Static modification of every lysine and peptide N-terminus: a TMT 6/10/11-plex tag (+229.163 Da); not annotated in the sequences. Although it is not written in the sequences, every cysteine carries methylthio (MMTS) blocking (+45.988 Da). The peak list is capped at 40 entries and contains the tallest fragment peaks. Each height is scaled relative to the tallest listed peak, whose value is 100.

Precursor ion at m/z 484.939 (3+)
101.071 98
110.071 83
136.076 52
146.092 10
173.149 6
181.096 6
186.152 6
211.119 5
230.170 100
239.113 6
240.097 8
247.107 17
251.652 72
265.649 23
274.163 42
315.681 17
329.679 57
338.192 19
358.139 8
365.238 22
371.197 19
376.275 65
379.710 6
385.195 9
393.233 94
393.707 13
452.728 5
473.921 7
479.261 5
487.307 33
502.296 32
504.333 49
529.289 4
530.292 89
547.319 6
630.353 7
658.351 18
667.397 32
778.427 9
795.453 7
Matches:
1. YHQQYQK	near certain, 99%
Explained intensity: 77% | Bonds covered: 6 of 6 | Source protein: Nebulin-related-anchoring protein (NRAP, G1T0G9) | Organism: Oryctolagus cuniculus | Neutral mass: 1451.795 Da | Stretches of unproven order: none
Assigned peaks: 101.071 [Q immonium], 110.071 [H immonium], 136.076 [Y immonium], 230.170 [whole tag], 265.649 [b2^2], 329.679 [b3^2], 365.238 [a1], 376.275 [y1], 385.195 [b4-NH3^2], 393.233 [b1], 393.707 [b4^2], 479.261 [p-NH3^3], 487.307 [y2-NH3], 502.296 [a2], 504.333 [y2], 530.292 [b2], 630.353 [a3], 658.351 [b3], 667.397 [y3], 778.427 [y4-NH3], 795.453 [y4]

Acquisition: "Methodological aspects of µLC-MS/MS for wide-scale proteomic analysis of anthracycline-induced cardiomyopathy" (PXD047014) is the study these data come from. The sample analysed here came from Oryctolagus cuniculus. Peptides were produced with trypsin as the protease. Mass spectrometer: Q Exactive. Fragmentation method: HCD.